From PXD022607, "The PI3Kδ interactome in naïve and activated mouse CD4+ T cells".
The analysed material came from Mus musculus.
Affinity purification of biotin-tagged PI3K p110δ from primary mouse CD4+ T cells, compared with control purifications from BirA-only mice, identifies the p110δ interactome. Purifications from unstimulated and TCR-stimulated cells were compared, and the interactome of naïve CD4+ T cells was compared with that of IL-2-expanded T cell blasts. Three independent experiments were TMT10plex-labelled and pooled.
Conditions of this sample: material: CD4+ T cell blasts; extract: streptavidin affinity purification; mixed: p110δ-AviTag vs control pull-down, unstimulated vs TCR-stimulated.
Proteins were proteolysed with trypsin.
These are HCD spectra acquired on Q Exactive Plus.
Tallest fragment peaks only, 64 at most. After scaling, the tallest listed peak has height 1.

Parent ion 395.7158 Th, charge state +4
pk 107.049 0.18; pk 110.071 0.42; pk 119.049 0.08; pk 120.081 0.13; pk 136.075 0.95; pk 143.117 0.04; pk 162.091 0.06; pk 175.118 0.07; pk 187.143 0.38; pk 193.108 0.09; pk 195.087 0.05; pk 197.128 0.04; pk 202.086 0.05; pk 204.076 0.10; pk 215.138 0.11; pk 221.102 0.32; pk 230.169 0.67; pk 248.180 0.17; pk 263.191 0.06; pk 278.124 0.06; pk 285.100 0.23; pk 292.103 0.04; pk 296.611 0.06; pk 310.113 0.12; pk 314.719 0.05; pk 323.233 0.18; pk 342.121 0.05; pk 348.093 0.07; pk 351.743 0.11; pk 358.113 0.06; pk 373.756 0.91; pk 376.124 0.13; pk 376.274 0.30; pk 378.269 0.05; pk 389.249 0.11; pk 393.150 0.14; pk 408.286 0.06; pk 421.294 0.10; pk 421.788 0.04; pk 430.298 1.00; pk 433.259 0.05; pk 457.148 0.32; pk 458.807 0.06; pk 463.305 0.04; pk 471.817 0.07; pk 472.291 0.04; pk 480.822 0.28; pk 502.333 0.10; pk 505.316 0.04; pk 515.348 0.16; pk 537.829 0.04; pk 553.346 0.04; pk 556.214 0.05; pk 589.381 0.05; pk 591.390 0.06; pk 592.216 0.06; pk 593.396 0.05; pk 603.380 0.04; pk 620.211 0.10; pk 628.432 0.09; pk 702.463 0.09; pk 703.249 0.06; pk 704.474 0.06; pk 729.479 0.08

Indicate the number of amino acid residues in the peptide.
11 residues in total.

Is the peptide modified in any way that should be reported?
Yes. Mods: oxidation on M1 and a TMT 6/10/11-plex tag on K11.

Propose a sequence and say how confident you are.
M[Oxidation]HGDYTLTLRK[TMT6plex]
Conf.: high, 90%
Other candidates: MH[Oxidation]GDYTLTLRK[TMT6plex] - very low, 10%
Localization is not certain.

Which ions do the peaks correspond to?
- 110.071: immonium H
- 136.075: immonium Y
- 187.143: int(TL-CO)
- 195.087: int(HG)
- 197.128: int(TL-H2O)
- 215.138: int(TL)
- 221.102: b2-CH4SO
- 230.169: intact tag
- 278.124: b3-CH4SO
- 285.100: b2
- 310.113: int(HGD)
- 314.719: y3-NH3^2+
- 323.233: y3^2+
- 342.121: b3
- 373.756: y4^2+
- 376.274: y1
- 393.150: b4-CH4SO
- 421.294: y5-H2O^2+
- 421.788: y5-NH3^2+
- 430.298: y5^2+
- 457.148: b4
- 471.817: y6-H2O^2+
- 480.822: y6^2+
- 515.348: y2-NH3
- 553.346: y7-H2O^2+
- 556.214: b5-CH4SO
- 592.216: a5
- 620.211: b5
- 628.432: y3-NH3
- 703.249: b6-H2O
- 729.479: y4-NH3

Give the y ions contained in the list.
y1, y3, y4, y5 and y6.

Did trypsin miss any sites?
Cleavage did not occur after R10; the total is 1.